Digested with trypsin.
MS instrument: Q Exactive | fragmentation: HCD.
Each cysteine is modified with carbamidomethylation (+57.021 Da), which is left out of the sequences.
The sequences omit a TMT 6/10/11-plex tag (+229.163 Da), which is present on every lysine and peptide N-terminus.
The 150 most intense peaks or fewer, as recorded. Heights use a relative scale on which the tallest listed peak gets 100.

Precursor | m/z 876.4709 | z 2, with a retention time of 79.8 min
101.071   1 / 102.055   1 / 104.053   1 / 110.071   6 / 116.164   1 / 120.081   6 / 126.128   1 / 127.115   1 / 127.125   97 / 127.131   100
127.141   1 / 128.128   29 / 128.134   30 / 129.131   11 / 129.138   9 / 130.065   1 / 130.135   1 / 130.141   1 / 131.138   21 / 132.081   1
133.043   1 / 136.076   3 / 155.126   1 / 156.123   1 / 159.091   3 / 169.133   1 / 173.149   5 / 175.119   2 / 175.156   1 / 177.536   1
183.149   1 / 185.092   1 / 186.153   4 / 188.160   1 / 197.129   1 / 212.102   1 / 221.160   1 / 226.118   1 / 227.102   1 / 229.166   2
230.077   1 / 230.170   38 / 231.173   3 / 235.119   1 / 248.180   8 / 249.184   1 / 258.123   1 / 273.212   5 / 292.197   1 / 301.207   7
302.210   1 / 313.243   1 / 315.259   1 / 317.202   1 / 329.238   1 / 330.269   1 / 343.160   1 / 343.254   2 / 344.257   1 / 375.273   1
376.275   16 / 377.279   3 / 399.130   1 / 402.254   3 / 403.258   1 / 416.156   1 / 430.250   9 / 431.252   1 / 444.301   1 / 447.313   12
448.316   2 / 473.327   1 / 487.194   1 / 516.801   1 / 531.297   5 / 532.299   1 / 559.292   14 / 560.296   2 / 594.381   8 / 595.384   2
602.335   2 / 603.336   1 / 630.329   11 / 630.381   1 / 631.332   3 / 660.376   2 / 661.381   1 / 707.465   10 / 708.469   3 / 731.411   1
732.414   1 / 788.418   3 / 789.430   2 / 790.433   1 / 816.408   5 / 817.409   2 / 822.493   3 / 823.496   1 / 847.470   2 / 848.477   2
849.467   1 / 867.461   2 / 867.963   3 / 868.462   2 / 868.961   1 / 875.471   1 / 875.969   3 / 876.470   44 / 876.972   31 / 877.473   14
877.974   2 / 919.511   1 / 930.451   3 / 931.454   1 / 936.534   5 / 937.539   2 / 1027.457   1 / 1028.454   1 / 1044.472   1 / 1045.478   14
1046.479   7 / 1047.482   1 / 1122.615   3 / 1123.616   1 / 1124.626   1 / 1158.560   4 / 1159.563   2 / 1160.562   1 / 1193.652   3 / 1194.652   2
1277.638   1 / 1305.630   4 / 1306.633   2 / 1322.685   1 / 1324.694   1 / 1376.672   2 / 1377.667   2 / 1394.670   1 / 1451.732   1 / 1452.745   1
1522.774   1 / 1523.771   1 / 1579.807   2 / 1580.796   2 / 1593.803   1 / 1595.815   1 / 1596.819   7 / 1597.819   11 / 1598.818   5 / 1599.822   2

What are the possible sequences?
#1 AEEAWNDLFAK	0.99

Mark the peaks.
imm E 102.06
imm F 120.08
reporter 126.13
reporter 127.13
reporter 127.13
reporter 128.13
reporter 128.13
reporter 129.13
reporter 129.14
reporter 130.14
reporter 130.14
reporter 131.14
imm W 159.09
int(ND) 230.08
intact tag 230.17
intact tag isotope 231.17
int(AW) 258.12
a1 273.21
b1 301.21
b1 isotope 302.21
int(NDL) 343.16
y1 376.28
y1 isotope 377.28
a2 402.25
a2 isotope 403.26
int(WND) 416.16
b2 430.25
b2 isotope 431.25
y2 447.31
y2 isotope 448.32
int(AWND) 487.19
a3 531.30
a3 isotope 532.30
b3 559.29
b3 isotope 560.30
y3 594.38
y3 isotope 595.38
a4 602.34
a4 isotope 603.34
b4 630.33
b4 isotope 631.33
y4 707.47
y4 isotope 708.47
a5 788.42
b5 816.41
b5 isotope 817.41
y5 822.49
y5 isotope 823.50
prec-H2O++ 867.46
prec-NH3++ 867.96
prec-NH3++ isotope 868.46
prec-NH3++ 2nd isotope 868.96
prec++ 876.47
prec++ isotope 876.97
prec++ 2nd isotope 877.47
prec++ 3rd isotope 877.97
y6-NH3 919.51
b6 930.45
b6 isotope 931.45
y6 936.53
y6 isotope 937.54
b7-NH3 1028.45
b7 1045.48
b7 isotope 1046.48
b7 2nd isotope 1047.48
y7 1122.62
y7 isotope 1123.62
y7 2nd isotope 1124.63
b8 1158.56
b8 isotope 1159.56
b8 2nd isotope 1160.56
y8 1193.65
y8 isotope 1194.65
a9 1277.64
b9 1305.63
b9 isotope 1306.63
y9 1322.69
b10 1376.67
b10 isotope 1377.67
y10 1451.73
y10 isotope 1452.75

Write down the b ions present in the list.
b1, b2, b3, b4, b5, b6, b7, b8, b9 and b10.

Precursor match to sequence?
Computed m/z 876.4721, giving -1.3 ppm error.

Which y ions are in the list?
y1, y2, y3, y4, y5, y6, y7, y8, y9 and y10.

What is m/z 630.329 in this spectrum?
Peak m/z 630.329 -> b4: the first 4 residues (AEEA), charge 1+.